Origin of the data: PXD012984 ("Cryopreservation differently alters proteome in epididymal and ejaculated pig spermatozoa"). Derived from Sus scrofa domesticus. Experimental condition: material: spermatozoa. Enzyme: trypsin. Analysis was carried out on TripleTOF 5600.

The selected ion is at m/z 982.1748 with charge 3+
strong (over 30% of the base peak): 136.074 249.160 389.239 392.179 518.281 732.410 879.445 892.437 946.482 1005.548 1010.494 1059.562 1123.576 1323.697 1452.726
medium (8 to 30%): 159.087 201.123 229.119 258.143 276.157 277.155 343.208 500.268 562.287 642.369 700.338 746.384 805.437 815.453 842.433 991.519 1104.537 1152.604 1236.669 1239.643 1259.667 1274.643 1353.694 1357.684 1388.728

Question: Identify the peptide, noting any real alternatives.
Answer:
  YLDLGTTQVSLTTVESILMM[Oxidation]TLELEK, 0.98

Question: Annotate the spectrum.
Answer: 136.074 -> imm Y; 201.123 -> internal SL; 229.119 -> internal LD; 249.160 -> a(2); 258.143 -> y(2)-H2O; 276.157 -> y(2); 277.155 -> b(2); 389.239 -> y(3); 392.179 -> b(3); 500.268 -> y(4)-H2O; 518.281 -> y(4); 562.287 -> b(5); 732.410 -> y(6); 746.384 -> b(7)-H2O; 815.453 -> y(7)-CH4SO; 879.445 -> y(7); 892.437 -> b(8); 991.519 -> b(9); 1010.494 -> y(8); 1123.576 -> y(9); 1236.669 -> y(10); 1274.643 -> b(12)-H2O; 1323.697 -> y(11); 1388.728 -> y(12)-CH4SO; 1452.726 -> y(12)